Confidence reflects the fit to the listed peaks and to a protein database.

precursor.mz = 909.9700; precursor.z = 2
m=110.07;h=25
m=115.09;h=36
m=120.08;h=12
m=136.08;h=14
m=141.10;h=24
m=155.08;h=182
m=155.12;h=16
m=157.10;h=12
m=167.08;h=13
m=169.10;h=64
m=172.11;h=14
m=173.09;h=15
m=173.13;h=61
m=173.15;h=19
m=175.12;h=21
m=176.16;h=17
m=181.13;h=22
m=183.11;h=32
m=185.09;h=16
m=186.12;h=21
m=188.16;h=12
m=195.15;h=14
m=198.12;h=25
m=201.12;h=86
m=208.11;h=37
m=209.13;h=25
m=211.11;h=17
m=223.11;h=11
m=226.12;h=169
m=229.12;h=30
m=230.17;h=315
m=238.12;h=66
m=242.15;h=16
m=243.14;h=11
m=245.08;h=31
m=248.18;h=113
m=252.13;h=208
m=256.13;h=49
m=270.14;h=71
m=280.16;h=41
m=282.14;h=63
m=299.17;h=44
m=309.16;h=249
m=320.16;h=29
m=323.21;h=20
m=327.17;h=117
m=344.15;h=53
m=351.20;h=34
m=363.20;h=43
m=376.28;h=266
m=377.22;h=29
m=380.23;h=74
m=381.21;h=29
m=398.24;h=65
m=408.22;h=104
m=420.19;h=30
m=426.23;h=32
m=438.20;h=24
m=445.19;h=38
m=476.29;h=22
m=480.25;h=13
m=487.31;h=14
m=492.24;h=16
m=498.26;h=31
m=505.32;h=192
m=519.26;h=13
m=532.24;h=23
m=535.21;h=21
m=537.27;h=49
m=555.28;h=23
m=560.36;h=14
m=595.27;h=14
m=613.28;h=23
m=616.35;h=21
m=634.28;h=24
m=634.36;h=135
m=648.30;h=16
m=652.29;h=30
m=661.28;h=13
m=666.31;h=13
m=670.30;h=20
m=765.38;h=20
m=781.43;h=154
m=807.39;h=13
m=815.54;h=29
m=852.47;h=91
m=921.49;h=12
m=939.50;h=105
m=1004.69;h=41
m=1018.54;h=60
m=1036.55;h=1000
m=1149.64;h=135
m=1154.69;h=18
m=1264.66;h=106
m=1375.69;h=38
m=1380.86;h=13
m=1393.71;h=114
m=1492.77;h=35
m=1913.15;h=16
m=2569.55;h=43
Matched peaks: 376.28 -> y1+ +K[TMT6plex] | 505.32 -> y2+ +E | 634.36 -> y3+ +E | 781.43 -> y4+ +F | 852.47 -> y5+ +A | 939.50 -> y6+ +S | 1036.55 -> y7+ +P | 1149.64 -> y8+ +L | 1264.66 -> y9+ +D | 1393.71 -> y10+ +E | 1492.77 -> y11+ +V | 155.08 -> b2+ +GP | 226.12 -> b3+ +A | 327.17 -> b4+ +T | 426.23 -> b5+ +V | 555.28 -> b6+ +E | 670.30 -> b7+ +D | 487.31 -> y2-H2O+ | 616.35 -> y3-H2O+ | 921.49 -> y6-H2O+ | 1018.54 -> y7-H2O+ | 1375.69 -> y10-H2O+ | 208.11 -> b3-H2O+ | 309.16 -> b4-H2O+ | 408.22 -> b5-H2O+ | 537.27 -> b6-H2O+ | 652.29 -> b7-H2O+ | 765.38 -> b8-H2O+ | 198.12 -> a3+ | 299.17 -> a4+ | 398.24 -> a5+ | 141.10 -> int. PA-CO | 157.10 -> int. PS-CO | 167.08 -> int. PS-H2O | 169.10 -> int. PA | 173.09 -> int. AT | 173.13 -> int. TV-CO | 183.11 -> int. TV-H2O | 185.09 -> int. PS | 201.12 -> int. TV | 211.11 -> int. VE-H2O | 229.12 -> int. VE | 238.12 -> int. PSA-H2O | 245.08 -> int. ED | 252.13 -> int. PAT-H2O | 256.13 -> int. PSA | 270.14 -> int. PAT | 344.15 -> int. VED | 445.19 -> int. TVED | 498.26 -> int. PATVE | 532.24 -> int. PSAFE | 613.28 -> int. PATVED | 661.28 -> int. PSAFEE | 120.08 -> imm F | 230.17 -> intact tag
Peptide: GPATVEDLPSAFEEK[TMT6plex] - 99%
Formula: C78[13C]4H128N17[15N]O28 | Calculated monoisotopic mass: 1817.9250 Da | Precursor error: +0.2 ppm | Cleavages seen: 13 of 14 | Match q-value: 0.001 | Protein's organism: Homo sapiens

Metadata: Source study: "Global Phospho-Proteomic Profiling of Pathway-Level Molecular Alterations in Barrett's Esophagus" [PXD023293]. Sample from Homo sapiens. The sample: material: esophageal biopsy; multiplexed: Barrett's esophagus, paired adjacent normal and non-Barrett's control biopsies. Digest: trypsin. Spectra from Q Exactive HF-X. Fragment m/z values are singly charged equivalents where a charge could be assigned, and as recorded otherwise.